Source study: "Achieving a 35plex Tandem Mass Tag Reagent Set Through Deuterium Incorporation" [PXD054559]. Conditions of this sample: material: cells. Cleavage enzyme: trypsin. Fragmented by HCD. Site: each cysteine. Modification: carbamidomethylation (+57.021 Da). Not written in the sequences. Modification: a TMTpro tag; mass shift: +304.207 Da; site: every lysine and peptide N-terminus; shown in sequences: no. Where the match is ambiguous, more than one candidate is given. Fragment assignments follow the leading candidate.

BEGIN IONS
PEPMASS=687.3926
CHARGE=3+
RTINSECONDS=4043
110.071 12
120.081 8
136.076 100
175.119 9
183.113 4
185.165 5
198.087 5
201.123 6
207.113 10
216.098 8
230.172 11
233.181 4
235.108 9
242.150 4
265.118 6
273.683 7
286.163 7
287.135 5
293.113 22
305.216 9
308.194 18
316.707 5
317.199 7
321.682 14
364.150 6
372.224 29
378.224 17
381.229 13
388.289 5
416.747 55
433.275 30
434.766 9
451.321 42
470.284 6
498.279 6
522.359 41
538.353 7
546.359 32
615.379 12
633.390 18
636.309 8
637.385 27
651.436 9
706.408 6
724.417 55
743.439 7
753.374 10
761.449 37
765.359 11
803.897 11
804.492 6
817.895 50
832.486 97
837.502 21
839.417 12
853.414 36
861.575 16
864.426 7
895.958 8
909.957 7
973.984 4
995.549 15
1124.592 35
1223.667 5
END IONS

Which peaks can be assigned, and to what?
  451.321 y1
  522.359 y2
  637.385 y3
  724.417 y4
  837.502 y5
  433.275 b1
  546.359 b2
  633.390 b3
  761.449 b4
  832.486 b5
  995.549 b6
  1124.592 b7
  1223.667 b8
  706.408 y4-18
  615.379 b3-18
  743.439 b4-18
  804.492 a5
  183.113 int(IS-18)
  198.087 int(SQ-18)
  201.123 int(IS)
  207.113 int(AY-28)
  216.098 int(SQ)
  235.108 int(AY)
  265.118 int(YE-28)
  287.135 int(SQA)
  293.113 int(YE)
  364.150 int(AYE)
  136.076 Imm-Y
  305.216 whole tag

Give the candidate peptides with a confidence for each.
1) QISQAYEVLSDAK, 0.99

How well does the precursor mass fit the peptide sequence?
That is an error of +5.5 ppm, since the calculated m/z is 687.3888.

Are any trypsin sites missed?
Zero missed sites.

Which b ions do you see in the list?
b1, b2, b3, b4, b5, b6, b7 and b8.